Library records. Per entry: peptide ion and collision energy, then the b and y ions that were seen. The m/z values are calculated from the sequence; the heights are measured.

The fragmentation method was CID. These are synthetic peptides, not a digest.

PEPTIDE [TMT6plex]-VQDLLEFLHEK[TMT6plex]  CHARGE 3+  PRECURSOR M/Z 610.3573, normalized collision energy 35
MZ: 321.692, intensity: 76, id: y3++;
MZ: 329.239, intensity: 3, id: b1;
MZ: 376.276, intensity: 53, id: y1;
MZ: 378.234, intensity: 17, id: y4++;
MZ: 451.768, intensity: 35, id: y5++;
MZ: 457.297, intensity: 2, id: b2;
MZ: 505.318, intensity: 100, id: y2;
MZ: 516.290, intensity: 10, id: y6++;
MZ: 572.324, intensity: 35, id: b3;
MZ: 629.374, intensity: 36, id: y8++;
MZ: 642.377, intensity: 98, id: y3;
MZ: 662.877, intensity: 39, id: b9++;
MZ: 685.408, intensity: 25, id: b4;
MZ: 686.887, intensity: 11, id: y9++;
MZ: 727.398, intensity: 43, id: b10++;
MZ: 755.461, intensity: 14, id: y4;
MZ: 798.492, intensity: 16, id: b5;
MZ: 902.530, intensity: 7, id: y5;
MZ: 927.535, intensity: 57, id: b6;
MZ: 1031.572, intensity: 3, id: y6;
MZ: 1074.603, intensity: 26, id: b7;
MZ: 1187.687, intensity: 27, id: b8

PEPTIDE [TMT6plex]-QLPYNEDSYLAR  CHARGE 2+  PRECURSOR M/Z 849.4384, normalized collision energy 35
MZ: 358.229, intensity: 44, id: b1;
MZ: 359.240, intensity: 5, id: y3;
MZ: 471.313, intensity: 44, id: b2;
MZ: 522.303, intensity: 2, id: y4;
MZ: 568.366, intensity: 1, id: b3;
MZ: 609.336, intensity: 77, id: y5;
MZ: 614.286, intensity: 1, id: y10++;
MZ: 724.362, intensity: 11, id: y6;
MZ: 731.429, intensity: 7, id: b4;
MZ: 967.448, intensity: 5, id: y8;
MZ: 974.514, intensity: 9, id: b6;
MZ: 1089.541, intensity: 54, id: b7;
MZ: 1130.511, intensity: 6, id: y9;
MZ: 1176.573, intensity: 5, id: b8;
MZ: 1227.564, intensity: 100, id: y10;
MZ: 1339.637, intensity: 6, id: b9;
MZ: 1340.648, intensity: 27, id: y11;
MZ: 1452.721, intensity: 6, id: b10;
MZ: 1523.758, intensity: 6, id: b11

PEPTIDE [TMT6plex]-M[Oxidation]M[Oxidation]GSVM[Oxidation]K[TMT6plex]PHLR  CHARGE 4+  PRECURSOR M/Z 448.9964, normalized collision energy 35
MZ: 175.119, intensity: 6, id: y1;
MZ: 213.135, intensity: 4, id: y3++;
MZ: 261.661, intensity: 22, id: y4++;
MZ: 288.203, intensity: 16, id: y2;
MZ: 293.862, intensity: 12, id: y5+++;
MZ: 342.874, intensity: 12, id: y6+++;
MZ: 375.897, intensity: 36, id: y7+++;
MZ: 377.206, intensity: 21, id: b1;
MZ: 404.908, intensity: 5, id: y8+++;
MZ: 423.915, intensity: 20, id: y9+++;
MZ: 425.262, intensity: 11, id: y3;
MZ: 440.290, intensity: 82, id: y5++;
MZ: 472.927, intensity: 4, id: y10+++;
MZ: 502.594, intensity: 7, id: b9+++;
MZ: 513.808, intensity: 95, id: y6++;
MZ: 522.315, intensity: 63, id: y4;
MZ: 524.241, intensity: 8, id: b2;
MZ: 540.289, intensity: 10, id: b10+++;
MZ: 563.342, intensity: 100, id: y7++;
MZ: 581.262, intensity: 16, id: b3;
MZ: 606.858, intensity: 31, id: y8++;
MZ: 635.369, intensity: 17, id: y9++;
MZ: 636.332, intensity: 17, id: b7++;
MZ: 668.294, intensity: 14, id: b4;
MZ: 767.363, intensity: 6, id: b5

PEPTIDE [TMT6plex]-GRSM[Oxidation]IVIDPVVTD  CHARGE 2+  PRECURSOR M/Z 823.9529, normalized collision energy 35
MZ: 334.161, intensity: 4, id: y3;
MZ: 443.293, intensity: 1, id: b2;
MZ: 445.260, intensity: 3, id: b6++;
MZ: 501.802, intensity: 7, id: b7++;
MZ: 530.282, intensity: 55, id: y5;
MZ: 607.842, intensity: 11, id: b9++;
MZ: 645.309, intensity: 4, id: y6;
MZ: 657.376, intensity: 34, id: b10++;
MZ: 677.360, intensity: 7, id: b4;
MZ: 706.910, intensity: 63, id: b11++;
MZ: 757.434, intensity: 44, id: b12++;
MZ: 758.393, intensity: 20, id: y7;
MZ: 790.444, intensity: 4, id: b5;
MZ: 889.513, intensity: 6, id: b6;
MZ: 970.546, intensity: 6, id: y9;
MZ: 1002.597, intensity: 13, id: b7;
MZ: 1117.581, intensity: 100, id: y10;
MZ: 1313.745, intensity: 6, id: b10;
MZ: 1412.813, intensity: 3, id: b11

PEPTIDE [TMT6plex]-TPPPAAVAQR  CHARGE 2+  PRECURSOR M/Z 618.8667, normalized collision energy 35
MZ: 303.178, intensity: 11, id: y2;
MZ: 331.218, intensity: 38, id: b1;
MZ: 356.709, intensity: 3, id: y7++;
MZ: 374.215, intensity: 1, id: y3;
MZ: 405.235, intensity: 9, id: y8++;
MZ: 453.761, intensity: 16, id: y9++;
MZ: 473.283, intensity: 2, id: y4;
MZ: 544.320, intensity: 2, id: y5;
MZ: 693.413, intensity: 1, id: b5;
MZ: 712.410, intensity: 7, id: y7;
MZ: 764.450, intensity: 3, id: b6;
MZ: 809.463, intensity: 8, id: y8;
MZ: 863.519, intensity: 4, id: b7;
MZ: 906.516, intensity: 100, id: y9;
MZ: 934.556, intensity: 3, id: b8;
MZ: 1062.615, intensity: 5, id: b9

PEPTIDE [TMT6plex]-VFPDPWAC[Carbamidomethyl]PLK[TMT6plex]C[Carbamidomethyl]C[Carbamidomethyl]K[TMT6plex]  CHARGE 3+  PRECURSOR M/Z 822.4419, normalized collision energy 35
MZ: 329.239, intensity: 5, id: b1;
MZ: 376.276, intensity: 1, id: y1;
MZ: 476.307, intensity: 7, id: b2;
MZ: 536.306, intensity: 1, id: y2;
MZ: 632.370, intensity: 6, id: y6++;
MZ: 688.387, intensity: 38, id: b4;
MZ: 696.337, intensity: 3, id: y3;
MZ: 712.385, intensity: 5, id: y7++;
MZ: 747.903, intensity: 6, id: y8++;
MZ: 785.440, intensity: 2, id: b5;
MZ: 840.943, intensity: 1, id: y9++;
MZ: 885.494, intensity: 2, id: b11++;
MZ: 889.469, intensity: 100, id: y10++;
MZ: 946.983, intensity: 2, id: y11++;
MZ: 995.509, intensity: 13, id: y12++;
MZ: 1042.556, intensity: 2, id: b7;
MZ: 1053.595, intensity: 2, id: y4;
MZ: 1069.043, intensity: 10, id: y13++;
MZ: 1202.587, intensity: 1, id: b8;
MZ: 1263.732, intensity: 4, id: y6;
MZ: 1423.762, intensity: 2, id: y7

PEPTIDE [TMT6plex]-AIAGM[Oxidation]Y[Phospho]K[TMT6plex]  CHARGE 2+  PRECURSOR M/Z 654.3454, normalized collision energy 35
MZ: 301.207, intensity: 67, id: b1;
MZ: 376.276, intensity: 15, id: y1;
MZ: 412.185, intensity: 3, id: y4++;
MZ: 414.291, intensity: 100, id: b2;
MZ: 447.703, intensity: 3, id: y5++;
MZ: 485.328, intensity: 86, id: b3;
MZ: 504.245, intensity: 6, id: y6++;
MZ: 542.350, intensity: 17, id: b4;
MZ: 619.305, intensity: 11, id: y2;
MZ: 689.385, intensity: 7, id: b5;
MZ: 766.341, intensity: 8, id: y3;
MZ: 823.362, intensity: 73, id: y4;
MZ: 894.399, intensity: 86, id: y5;
MZ: 932.415, intensity: 6, id: b6;
MZ: 1007.483, intensity: 26, id: y6

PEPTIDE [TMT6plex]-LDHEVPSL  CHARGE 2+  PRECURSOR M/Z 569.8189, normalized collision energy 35
MZ: 219.134, intensity: 4, id: y2;
MZ: 316.187, intensity: 57, id: y3;
MZ: 362.695, intensity: 4, id: b4++;
MZ: 398.695, intensity: 2, id: y7++;
MZ: 412.229, intensity: 8, id: b5++;
MZ: 415.255, intensity: 3, id: y4;
MZ: 458.281, intensity: 2, id: b2;
MZ: 460.756, intensity: 4, id: b6++;
MZ: 504.272, intensity: 9, id: b7++;
MZ: 595.340, intensity: 2, id: b3;
MZ: 724.383, intensity: 8, id: b4;
MZ: 823.451, intensity: 100, id: b5